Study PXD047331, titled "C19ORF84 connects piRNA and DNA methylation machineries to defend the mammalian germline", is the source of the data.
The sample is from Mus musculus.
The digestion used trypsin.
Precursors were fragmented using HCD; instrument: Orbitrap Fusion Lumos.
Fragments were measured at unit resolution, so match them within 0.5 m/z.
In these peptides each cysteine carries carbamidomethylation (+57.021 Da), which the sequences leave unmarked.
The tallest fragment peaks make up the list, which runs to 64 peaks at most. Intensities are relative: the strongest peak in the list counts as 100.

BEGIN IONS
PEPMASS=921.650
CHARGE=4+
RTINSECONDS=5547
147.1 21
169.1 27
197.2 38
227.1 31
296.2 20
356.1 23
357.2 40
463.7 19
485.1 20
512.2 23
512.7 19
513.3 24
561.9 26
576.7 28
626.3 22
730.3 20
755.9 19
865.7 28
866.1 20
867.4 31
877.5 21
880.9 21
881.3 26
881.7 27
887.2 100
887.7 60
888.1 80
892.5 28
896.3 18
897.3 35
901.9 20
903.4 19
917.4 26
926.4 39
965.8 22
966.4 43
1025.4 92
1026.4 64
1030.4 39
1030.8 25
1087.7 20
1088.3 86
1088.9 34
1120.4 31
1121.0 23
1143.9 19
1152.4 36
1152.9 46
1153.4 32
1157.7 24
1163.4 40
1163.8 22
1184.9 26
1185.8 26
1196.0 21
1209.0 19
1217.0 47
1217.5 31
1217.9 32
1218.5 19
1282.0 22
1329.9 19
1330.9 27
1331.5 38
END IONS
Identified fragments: 147.1 y1 | 169.1 a2 | 197.2 b2 | 296.2 b3 | 357.2 y3 | 513.3 b9++ | 561.9 b10++ | 626.3 b11++ | 867.4 y7 | 877.5 b15++ | 887.2 y22+++ | 892.5 y15-H2O++ | 896.3 b8 | 917.4 precursor-H2O++++ | 966.4 y16++ | 1025.4 b9 | 1026.4 b9 M+1 | 1030.8 y17++ | 1088.3 y18++ | 1152.9 y19++ | 1163.4 y29+++ | 1217.0 y20++ | 1282.0 y21++ | 1329.9 y22++ | 1331.5 y11
Rank 1: VPVVKEEDEPEEEDEEEM(ox)GHAETYAEYM(ox)PIK [firm, 99%]
Modifications: oxidation on M18 and oxidation on M28
Formula: C157H235N35O63S2
Calculated monoisotopic mass: 3682.5702 Da
Backbone bonds with an ion: 14 of 30
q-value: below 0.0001
Protein's organism: Mus musculus